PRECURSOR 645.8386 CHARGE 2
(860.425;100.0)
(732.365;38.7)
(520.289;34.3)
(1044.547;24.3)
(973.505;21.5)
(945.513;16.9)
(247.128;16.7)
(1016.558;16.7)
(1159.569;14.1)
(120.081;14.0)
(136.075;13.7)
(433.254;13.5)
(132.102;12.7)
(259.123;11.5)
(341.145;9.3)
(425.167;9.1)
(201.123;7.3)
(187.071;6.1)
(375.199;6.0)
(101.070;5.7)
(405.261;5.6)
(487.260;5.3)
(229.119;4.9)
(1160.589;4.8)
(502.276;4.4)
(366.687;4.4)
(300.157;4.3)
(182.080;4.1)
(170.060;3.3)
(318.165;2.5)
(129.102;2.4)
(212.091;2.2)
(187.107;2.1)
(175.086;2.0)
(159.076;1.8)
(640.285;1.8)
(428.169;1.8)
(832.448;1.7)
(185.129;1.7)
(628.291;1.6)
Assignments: 101.070 [Imm-Q], 132.102 [y1], 136.075 [Imm-Y], 159.076 [int AD-CO], 185.129 [int LA], 187.071 [int AD], 201.123 [int IS], 229.119 [y2-H2O], 247.128 [y2], 300.157 [y3-H2O], 318.165 [y3], 341.145 [int PDQ], 366.687 [b6^2], 405.261 [a3], 433.254 [b3], 487.260 [b8^2], 502.276 [b4-H2O], 520.289 [b4], 732.365 [b6], 860.425 [b7], 945.513 [a8], 973.505 [b8], 1044.547 [b9], 1159.569 [b10]
Potential peptides:
1. RYISPDQLADL 99%
Modifications: none; Elemental formula: C57H91N15O19; Calculated mass: 1289.6616 Da; Backbone bonds with an ion: 7 of 10; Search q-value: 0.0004; Neutral mass: 1289.663 Da; Residues the ladder does not order: R1-I3, P5-D6

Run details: Source species: Homo sapiens. Conditions of this sample: extract: MHC class I immunoprecipitated peptides. Which protease was used? None; the peptides were measured undigested. These spectra were measured on orbitrap.